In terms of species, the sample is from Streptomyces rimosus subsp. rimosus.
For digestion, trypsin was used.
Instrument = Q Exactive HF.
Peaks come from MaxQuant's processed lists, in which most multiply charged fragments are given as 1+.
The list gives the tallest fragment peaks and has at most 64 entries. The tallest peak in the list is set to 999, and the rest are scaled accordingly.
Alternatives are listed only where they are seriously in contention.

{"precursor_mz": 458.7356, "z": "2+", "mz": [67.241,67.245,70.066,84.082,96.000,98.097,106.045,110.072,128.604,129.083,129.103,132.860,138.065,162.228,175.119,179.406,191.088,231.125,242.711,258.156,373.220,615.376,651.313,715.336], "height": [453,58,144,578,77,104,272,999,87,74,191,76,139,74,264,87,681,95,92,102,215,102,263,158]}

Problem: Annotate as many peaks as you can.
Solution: 175.119 is y1, 373.220 is y3, 651.313 is y5, 258.156 is y2-H2O, 70.066 is Imm-P, 84.082 is Imm-K-NH3, 110.072 is Imm-H

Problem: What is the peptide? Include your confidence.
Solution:
  KHYDPTR (prob. 85%)

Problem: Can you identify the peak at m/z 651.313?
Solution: At m/z 651.313: y5, corresponding to the last 5 residues (YDPTR), charge 1+.